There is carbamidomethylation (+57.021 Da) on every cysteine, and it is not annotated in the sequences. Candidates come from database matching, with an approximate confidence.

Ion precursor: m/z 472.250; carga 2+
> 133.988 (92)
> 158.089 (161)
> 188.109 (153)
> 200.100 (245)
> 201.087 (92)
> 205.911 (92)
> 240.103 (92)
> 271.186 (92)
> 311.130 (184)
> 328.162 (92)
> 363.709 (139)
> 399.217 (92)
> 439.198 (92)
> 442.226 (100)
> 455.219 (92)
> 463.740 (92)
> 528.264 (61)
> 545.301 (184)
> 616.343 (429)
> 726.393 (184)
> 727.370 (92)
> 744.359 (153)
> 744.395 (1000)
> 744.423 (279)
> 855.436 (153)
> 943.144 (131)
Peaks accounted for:
m/z 545.301: y4
m/z 616.343: y5
m/z 744.395: y6
m/z 200.100: b2
m/z 328.162: b3
m/z 158.089: y1-NH3
m/z 528.264: y4-NH3
m/z 726.393: y6-H2O
m/z 727.370: y6-NH3
m/z 855.436: y7-NH3
m/z 311.130: b3-NH3
m/z 463.740: p-NH3++
m/z 201.087: internal-AE
m/z 442.226: internal-AEQI
Best hit: AQQAEQIR [90%]
PTMs: none
Theoretical neutral mass: 942.4883 Da
Bonds covered: 3 of 7
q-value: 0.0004
Residues the ladder does not order: A1-Q2, E5-R8

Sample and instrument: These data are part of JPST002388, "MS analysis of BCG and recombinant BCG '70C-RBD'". Experimental condition: organism: Mycobacterium bovis BCG; medium: Sauton medium; extract: SDS-PAGE gel band, in-gel trypsin digest. For digestion, trypsin was used. Acquired on TripleTOF 5600.